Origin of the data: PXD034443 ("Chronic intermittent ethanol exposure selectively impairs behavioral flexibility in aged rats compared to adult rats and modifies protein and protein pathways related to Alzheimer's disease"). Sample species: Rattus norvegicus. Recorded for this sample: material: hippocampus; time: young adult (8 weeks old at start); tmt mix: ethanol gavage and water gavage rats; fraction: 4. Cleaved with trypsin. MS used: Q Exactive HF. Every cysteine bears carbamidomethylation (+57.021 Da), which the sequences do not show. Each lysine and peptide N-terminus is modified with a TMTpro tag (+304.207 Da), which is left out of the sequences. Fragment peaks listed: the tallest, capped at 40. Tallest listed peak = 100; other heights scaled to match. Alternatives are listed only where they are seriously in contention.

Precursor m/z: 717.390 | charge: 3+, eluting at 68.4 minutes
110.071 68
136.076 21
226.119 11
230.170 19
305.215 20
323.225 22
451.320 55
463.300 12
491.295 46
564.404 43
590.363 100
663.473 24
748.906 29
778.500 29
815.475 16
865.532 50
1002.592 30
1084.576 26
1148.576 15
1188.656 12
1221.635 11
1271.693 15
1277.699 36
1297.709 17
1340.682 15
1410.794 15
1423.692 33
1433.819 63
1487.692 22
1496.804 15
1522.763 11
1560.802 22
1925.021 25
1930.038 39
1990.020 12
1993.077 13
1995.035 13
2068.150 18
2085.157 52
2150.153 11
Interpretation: WVPQM[Oxidation]ADHSDVLK [0.99]
Formula: C84[13C]14H154N20[15N]4O27S
Backbone bonds with an ion: 10 of 12
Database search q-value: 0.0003
Species: Rattus norvegicus
Measured neutral mass: 2149.148 Da
Order not fixed by the main ion series: P3-Q4, A6-D7
Marked peaks:
110.07  Imm-H
226.12  int(PQ)
305.22  tag ion
451.32  y1
463.30  a1
491.30  b1
564.40  y2
590.36  b2
663.47  y3
778.50  y4
815.48  b4
865.53  y5
1002.59  y6
1084.58  b7-CH4SO
1148.58  b7
1188.66  y8
1221.64  b8-CH4SO
1271.69  y9-CH4SO
1423.69  b10-CH4SO
1487.69  b10
1496.80  y11-CH4SO
1522.76  b11-CH4SO
1560.80  y11
2150.15  parent